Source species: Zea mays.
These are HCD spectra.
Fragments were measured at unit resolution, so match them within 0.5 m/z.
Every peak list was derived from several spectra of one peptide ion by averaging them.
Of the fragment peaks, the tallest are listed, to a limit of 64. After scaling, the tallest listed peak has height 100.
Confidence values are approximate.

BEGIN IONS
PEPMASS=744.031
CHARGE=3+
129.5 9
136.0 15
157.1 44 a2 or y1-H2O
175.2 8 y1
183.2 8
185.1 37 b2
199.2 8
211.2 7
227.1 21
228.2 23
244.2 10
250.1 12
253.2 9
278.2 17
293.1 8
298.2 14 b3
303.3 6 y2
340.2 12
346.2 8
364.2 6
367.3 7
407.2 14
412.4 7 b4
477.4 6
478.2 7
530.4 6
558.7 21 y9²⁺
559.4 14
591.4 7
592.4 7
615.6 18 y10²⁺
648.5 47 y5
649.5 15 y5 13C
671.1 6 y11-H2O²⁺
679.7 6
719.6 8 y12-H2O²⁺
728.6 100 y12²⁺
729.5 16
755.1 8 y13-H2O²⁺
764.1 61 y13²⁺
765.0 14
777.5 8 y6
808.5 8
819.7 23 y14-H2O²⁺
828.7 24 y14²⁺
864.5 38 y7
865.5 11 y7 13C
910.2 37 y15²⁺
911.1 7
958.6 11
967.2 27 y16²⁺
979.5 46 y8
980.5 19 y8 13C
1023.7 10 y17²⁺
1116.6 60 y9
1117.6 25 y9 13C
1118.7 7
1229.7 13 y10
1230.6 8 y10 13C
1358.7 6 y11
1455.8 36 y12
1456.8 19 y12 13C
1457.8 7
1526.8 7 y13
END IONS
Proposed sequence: ALLNYEAPEIHDSEPFTQR (confident)
Modifications: none
Chemical formula: C99H148N26O33
Cleavages seen: 15 of 18